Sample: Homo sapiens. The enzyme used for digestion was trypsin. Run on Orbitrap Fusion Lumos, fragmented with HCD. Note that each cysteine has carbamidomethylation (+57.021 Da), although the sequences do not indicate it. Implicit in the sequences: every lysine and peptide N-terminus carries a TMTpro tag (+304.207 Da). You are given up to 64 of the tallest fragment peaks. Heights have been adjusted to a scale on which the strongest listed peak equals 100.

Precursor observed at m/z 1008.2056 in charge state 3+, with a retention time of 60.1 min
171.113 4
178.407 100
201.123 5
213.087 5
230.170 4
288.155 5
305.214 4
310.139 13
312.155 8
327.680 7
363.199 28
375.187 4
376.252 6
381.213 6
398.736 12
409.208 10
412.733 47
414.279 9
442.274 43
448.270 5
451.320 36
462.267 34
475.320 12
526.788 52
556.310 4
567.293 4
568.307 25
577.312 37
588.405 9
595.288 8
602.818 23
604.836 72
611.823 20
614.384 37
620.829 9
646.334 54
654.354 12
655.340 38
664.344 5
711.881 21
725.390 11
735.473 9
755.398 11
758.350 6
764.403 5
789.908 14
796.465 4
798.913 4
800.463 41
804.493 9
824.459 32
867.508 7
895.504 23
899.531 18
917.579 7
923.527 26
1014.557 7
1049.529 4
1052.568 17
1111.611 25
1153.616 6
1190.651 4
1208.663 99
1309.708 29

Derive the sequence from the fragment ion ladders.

The 3+ precursor ion, m/z 1008.2056, has neutral mass 3021.595 Da.

y ladder (C-terminus first), start = water + proton (19.018):
y1 451.320: +432.302 = K(+304.21)
y2 614.384: +163.064 = Y
y3 800.463: +186.079 = W
y4 899.531: +99.068 = V
y5 1014.557: +115.026 = D
y6 1111.611: +97.054 = P
y7 1208.663: +97.052 = P
y8 1309.708: +101.045 = T
Step from the final y ion to the whole peptide (MH+): 1712.89 = an unread stretch

b series, N-terminal residue first, counted from a proton (1.007):
b1 442.274: +441.267 = H with the terminal +304.21
b3 654.354: +212.080 = a gap that fits D + P (order open)
b4 725.390: +71.036 = A
b5 824.459: +99.069 = V
b6 923.527: +99.068 = V
b7 1052.568: +129.041 = E
b8 1153.616: +101.048 = T

Between the cleavages of b 1153.616 and y 1309.708, by the precursor mass: 560.29 = an unread stretch

Reading, N- to C-terminus: H[212.080 Da]AVVET[560.29 Da]TPPDVWYK (unresolved stretches are given as masses).

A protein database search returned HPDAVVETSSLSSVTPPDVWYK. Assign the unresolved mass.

212.080 Da is PD, whose residues add up to 212.080.
560.29 Da is SSLSSV, whose residues add up to 560.281.
Total: 3021.594 Da calculated, 3021.595 Da from the precursor.

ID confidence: near certain, 99%
Fragment matches: 171.113 -> internal-AV, 201.123 -> internal-SL, 213.087 -> internal-PD, 288.155 -> internal-SSL, 305.214 -> cleaved tag, 310.139 -> internal-PPD, 312.155 -> internal-PDV, 327.680 -> b3++, 363.199 -> b4++, 375.187 -> internal-SSLS, 409.208 -> internal-PPDV, 412.733 -> b5++, 414.279 -> a1+, 442.274 -> b1+, 451.320 -> y1+, 462.267 -> b6++, 526.788 -> b7++, 556.310 -> y6++, 568.307 -> b8-H2O++, 577.312 -> b8++, 595.288 -> internal-PPDVW, 604.836 -> y7++, 611.823 -> b9-H2O++, 614.384 -> y2+, 620.829 -> b9++, 654.354 -> b3+, 655.340 -> b10-H2O++, 664.344 -> b10++, 711.881 -> b11-H2O++, 725.390 -> b4+, 755.398 -> b12-H2O++, 758.350 -> internal-PPDVWY, 764.403 -> b12++, 796.465 -> a5+, 798.913 -> b13-H2O++, 800.463 -> y3+, 824.459 -> b5+, 899.531 -> y4+, 923.527 -> b6+, 1014.557 -> y5+, 1052.568 -> b7+, 1111.611 -> y6+, 1153.616 -> b8+, 1190.651 -> y7-H2O+, 1208.663 -> y7+, 1309.708 -> y8+